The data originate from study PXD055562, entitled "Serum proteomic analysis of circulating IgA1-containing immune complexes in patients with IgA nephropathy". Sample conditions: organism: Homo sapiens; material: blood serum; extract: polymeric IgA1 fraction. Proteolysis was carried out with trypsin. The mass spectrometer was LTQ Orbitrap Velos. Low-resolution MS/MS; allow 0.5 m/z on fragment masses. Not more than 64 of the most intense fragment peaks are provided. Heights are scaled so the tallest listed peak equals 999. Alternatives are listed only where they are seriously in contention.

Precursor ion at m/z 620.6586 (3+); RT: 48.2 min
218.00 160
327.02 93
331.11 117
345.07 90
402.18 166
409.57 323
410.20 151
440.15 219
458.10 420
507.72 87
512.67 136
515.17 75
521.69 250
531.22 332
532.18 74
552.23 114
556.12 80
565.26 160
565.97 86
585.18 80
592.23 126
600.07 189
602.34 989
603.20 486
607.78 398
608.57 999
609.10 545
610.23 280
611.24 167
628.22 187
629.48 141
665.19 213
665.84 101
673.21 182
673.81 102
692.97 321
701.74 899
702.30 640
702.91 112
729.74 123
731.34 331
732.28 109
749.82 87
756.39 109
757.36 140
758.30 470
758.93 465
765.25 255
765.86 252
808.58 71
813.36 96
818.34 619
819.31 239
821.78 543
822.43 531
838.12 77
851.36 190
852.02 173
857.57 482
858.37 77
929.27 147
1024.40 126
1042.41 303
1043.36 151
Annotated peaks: 331.11 y3 +LAK | 402.18 y4 +A | 531.22 y5 +E | 602.34 y6 +A | 731.34 y7 +E | 818.34 y8 +S | 552.23 y11^2 +DGL | 673.21 y13^2 +LE | 701.74 y14^2 +G | 758.30 y15^2 +L | 851.36 y17^2 +SV | 345.07 b4 | 458.10 b5 +L | 515.17 b6 +G | 628.22 b7 +L | 757.36 b8 +E | 929.27 b10 +DG | 1042.41 b11 +L | 521.69 b11^2 | 565.26 b12^2 +S | 665.19 b14^2 +EA | 729.74 b15^2 +E | 765.25 b16^2 +A | 821.78 b17^2 +L | 857.57 b18^2 +A | 585.18 y6-NH3 | 327.02 b4-H2O | 440.15 b5-H2O | 512.67 b11-H2O^2 | 556.12 b12-H2O^2 | 756.39 b16-H2O^2 | 218.00 y2 or a3 | 532.18 y5 M+1 | 603.20 y6 M+1 | 732.28 y7 M+1 | 819.31 y8 M+1 | 1043.36 b11 M+1
Top hit: GTSVLGLEDGLSEAEALAK, 99%
Formula: C79H134N20O31
Calculated mass: 1858.9524 Da
Error: +0.9 ppm
Cleavages seen: 15 of 18
Precursor neutral mass: 1858.954 Da